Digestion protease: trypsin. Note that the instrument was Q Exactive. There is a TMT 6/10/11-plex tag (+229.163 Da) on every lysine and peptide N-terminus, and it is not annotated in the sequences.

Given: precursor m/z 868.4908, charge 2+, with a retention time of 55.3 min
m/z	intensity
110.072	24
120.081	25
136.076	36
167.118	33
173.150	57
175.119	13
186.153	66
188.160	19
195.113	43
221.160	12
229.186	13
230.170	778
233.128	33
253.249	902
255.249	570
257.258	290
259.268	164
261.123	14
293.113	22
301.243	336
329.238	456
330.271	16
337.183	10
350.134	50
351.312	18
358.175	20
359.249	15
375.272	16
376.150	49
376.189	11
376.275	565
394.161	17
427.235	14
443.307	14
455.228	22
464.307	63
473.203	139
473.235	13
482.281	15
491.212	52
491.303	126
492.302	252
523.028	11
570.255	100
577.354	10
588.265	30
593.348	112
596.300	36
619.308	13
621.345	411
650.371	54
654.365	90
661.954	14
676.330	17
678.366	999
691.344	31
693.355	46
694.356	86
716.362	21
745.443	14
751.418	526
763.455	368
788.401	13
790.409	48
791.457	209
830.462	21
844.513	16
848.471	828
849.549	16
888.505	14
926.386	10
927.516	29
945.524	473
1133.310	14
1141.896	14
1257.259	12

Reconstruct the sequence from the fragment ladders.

Precursor m/z 868.4908 at 2+ works out to 1734.967 Da neutral mass.

y series, C-terminal end first, starting from the mass of water plus a proton (19.018):
y1 376.275: +357.257 = K(+229.16)
y2 491.303: +115.028 = D
y3 654.365: +163.062 = Y
y4 751.418: +97.053 = P
y5 848.471: +97.053 = P
y6 945.524: +97.053 = P
Between the last y ion and the whole peptide (MH+): 790.45 = residues not identified by this step

Reading the b ions from the N-terminus, with a proton (1.007) as the start:
b1 329.238: +328.231 = V with the terminal +229.16
b2 492.302: +163.064 = Y
b3 621.345: +129.043 = E
b4 678.366: +57.021 = G
b5 791.457: +113.091 = L/I
b6 888.505: +97.048 = P

It matches VYEGIPPPYDK, which is 1734.960 Da by calculation. Telling L from I takes more than these masses.

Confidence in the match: 0.99
Labelled peaks:
| m/z | ion |
|---|---|
| 376.275 | y1 |
| 491.303 | y2 |
| 654.365 | y3 |
| 751.418 | y4 |
| 848.471 | y5 |
| 945.524 | y6 |
| 329.238 | b1 |
| 492.302 | b2 |
| 621.345 | b3 |
| 678.366 | b4 |
| 791.457 | b5 |
| 888.505 | b6 |
| 359.249 | y1-17 |
| 830.462 | y5-18 |
| 927.516 | y6-18 |
| 301.243 | a1 |
| 464.307 | a2 |
| 593.348 | a3 |
| 650.371 | a4 |
| 763.455 | a5 |
| 167.118 | internal PP-28 |
| 195.113 | internal PP |
| 233.128 | internal PY-28 |
| 261.123 | internal PY |
| 293.113 | internal YE |
| 350.134 | internal YEG |
| 358.175 | internal PPY |
| 376.150 | internal PYD |
| 455.228 | internal PPPY |
| 473.203 | internal PPYD |
| 570.255 | internal PPPYD |
| 136.076 | imm. Y |
| 230.170 | intact tag |